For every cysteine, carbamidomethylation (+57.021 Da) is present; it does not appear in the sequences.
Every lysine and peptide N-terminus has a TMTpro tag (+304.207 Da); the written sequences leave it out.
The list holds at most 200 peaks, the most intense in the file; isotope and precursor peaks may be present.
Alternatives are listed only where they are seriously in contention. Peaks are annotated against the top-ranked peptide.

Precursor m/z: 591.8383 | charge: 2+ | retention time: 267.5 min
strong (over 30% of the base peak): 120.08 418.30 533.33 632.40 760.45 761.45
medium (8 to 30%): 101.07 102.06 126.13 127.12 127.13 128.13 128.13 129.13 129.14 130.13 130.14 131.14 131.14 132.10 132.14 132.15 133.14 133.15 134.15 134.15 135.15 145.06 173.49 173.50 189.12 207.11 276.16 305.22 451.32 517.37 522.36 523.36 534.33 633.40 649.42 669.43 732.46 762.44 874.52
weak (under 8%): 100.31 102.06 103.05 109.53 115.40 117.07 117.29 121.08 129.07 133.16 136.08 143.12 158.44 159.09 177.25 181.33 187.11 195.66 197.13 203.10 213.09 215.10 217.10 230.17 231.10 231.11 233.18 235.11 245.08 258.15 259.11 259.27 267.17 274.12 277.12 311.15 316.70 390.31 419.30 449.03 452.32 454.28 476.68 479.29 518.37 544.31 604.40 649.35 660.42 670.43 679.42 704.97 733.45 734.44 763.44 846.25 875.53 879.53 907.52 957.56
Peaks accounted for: 101.07 Imm-Q, 117.07 SG-CO internal, 120.08 Imm-F, 121.08 Imm-F M+1, 126.13 reporter, 127.12 reporter, 127.13 reporter, 128.13 reporter, 128.13 reporter, 129.13 reporter, 129.14 reporter, 130.13 reporter, 130.14 reporter, 131.14 reporter, 131.14 reporter, 132.14 reporter, 132.15 reporter, 133.14 reporter, 133.15 reporter, 133.16 reporter, 134.15 reporter, 134.15 reporter, 135.15 reporter, 145.06 SG internal, 187.11 DV-CO internal, 189.12 y2, 207.11 FS-CO internal, 215.10 DV internal, 217.10 FS-H2O internal, 235.11 FS internal, 258.15 y3-H2O, 276.16 y3, 305.22 whole tag, 390.31 a1, 418.30 b1, 419.30 b1 M+1, 533.33 b2, 534.33 b2 M+1, 604.40 a3, 632.40 b3, 633.40 b3 M+1, 732.46 a4, 760.45 b4, 879.53 a5, 907.52 b5
Assignment: LDVQFSGL - 0.98
Modified residues: only the fixed ones | Formula: C48[13C]7H88N10[15N]2O16 | Calculated mass: 1181.6617 Da | Mass error: +0.3 ppm | Explained intensity: 65% | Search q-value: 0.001 | Protein: Filamin-A (Flna, Q8BTM8) | Taxon: Mus musculus | Precursor neutral mass: 1181.662 Da | Residues the ladder does not order: G7-L8

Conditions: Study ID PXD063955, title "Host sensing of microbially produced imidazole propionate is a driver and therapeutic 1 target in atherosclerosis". The sample was prepared from Mus musculus. Protein digestion was performed with trypsin. The measurements used Orbitrap Fusion as the mass spectrometer and HCD for fragmentation.